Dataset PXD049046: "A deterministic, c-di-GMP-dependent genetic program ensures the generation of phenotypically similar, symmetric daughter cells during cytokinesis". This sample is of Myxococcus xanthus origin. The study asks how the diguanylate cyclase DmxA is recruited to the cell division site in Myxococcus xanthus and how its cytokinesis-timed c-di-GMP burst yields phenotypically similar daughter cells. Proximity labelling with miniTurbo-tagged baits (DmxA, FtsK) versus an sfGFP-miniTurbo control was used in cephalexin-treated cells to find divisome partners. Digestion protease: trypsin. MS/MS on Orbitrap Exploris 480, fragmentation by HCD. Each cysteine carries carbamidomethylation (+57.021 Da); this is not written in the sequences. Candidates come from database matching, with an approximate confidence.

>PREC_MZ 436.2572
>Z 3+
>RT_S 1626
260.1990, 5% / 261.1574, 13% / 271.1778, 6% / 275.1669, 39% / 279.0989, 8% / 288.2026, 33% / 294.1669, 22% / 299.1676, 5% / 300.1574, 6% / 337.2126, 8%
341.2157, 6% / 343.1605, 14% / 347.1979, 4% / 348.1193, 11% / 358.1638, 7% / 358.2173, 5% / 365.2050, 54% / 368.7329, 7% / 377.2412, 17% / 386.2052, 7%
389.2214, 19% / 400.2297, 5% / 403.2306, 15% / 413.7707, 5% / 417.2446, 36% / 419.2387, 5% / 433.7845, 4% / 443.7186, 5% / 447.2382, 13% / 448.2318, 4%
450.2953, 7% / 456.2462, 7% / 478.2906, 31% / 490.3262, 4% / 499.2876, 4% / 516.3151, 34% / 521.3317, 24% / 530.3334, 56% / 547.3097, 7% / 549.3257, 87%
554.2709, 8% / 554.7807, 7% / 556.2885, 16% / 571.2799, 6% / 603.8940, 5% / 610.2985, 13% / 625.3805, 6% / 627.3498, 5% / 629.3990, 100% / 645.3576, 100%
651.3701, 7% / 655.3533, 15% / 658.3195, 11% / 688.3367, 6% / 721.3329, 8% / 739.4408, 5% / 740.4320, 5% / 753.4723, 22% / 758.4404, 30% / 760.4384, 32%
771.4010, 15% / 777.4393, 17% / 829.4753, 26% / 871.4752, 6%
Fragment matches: 288.2026 [y2 +LR], 417.2446 [y3 +E], 530.3334 [y4 +L], 645.3576 [y5 +D], 758.4404 [y6 +L], 829.4753 [y7 +A], 294.1669 [b2 +RH], 365.2050 [b3 +A], 478.2906 [b4 +L], 549.3257 [b5 +A], 275.1669 [b5 2+], 777.4393 [b7 +LD], 389.2214 [b7 2+], 271.1778 [y2-NH3], 627.3498 [y5-H2O], 740.4320 [y6-H2O], 347.1979 [b3-H2O], 337.2126 [a3], 450.2953 [a4], 521.3317 [a5], 300.1574 [int(ALD)], 358.1638 [int(DLE)]
Peptide call: RHALALDLELR
Chance of being right: 99%
Formula: C57H99N19O16; Calculated monoisotopic mass: 1305.7517 Da; Precursor mass error: -1.5 ppm; Intensity explained: 56%; Backbone bonds with an ion: 8 of 10; Protein's organism: Myxococcus xanthus